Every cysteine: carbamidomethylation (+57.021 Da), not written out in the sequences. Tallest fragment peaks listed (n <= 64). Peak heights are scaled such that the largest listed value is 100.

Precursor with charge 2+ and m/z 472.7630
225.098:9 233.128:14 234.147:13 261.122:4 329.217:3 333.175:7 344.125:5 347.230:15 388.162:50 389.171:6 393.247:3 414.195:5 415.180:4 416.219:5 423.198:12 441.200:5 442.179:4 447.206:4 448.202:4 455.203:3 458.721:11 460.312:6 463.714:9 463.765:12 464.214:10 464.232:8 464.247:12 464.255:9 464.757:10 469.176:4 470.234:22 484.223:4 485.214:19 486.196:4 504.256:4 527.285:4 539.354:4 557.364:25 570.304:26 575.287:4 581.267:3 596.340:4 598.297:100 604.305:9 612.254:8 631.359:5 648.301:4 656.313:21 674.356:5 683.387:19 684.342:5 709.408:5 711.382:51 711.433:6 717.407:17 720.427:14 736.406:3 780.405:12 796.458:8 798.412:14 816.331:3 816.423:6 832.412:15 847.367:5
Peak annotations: 234.147 [y2 +SK] | 347.230 [y3 +L] | 460.312 [y4 +L] | 485.214 [b4] | 598.297 [b5 +L] | 711.382 [b6 +L] | 798.412 [b7 +S] | 329.217 [y3-H2O] | 780.405 [b7-H2O] | 570.304 [a5] | 683.387 [a6] | 464.247 [precursor-NH3 2+]
Best candidate: EHFALLSK
Conf.: 75%

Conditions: Sample organism: Flavobacterium sp. F52. The protease here was trypsin. MS instrument: Orbitrap Fusion.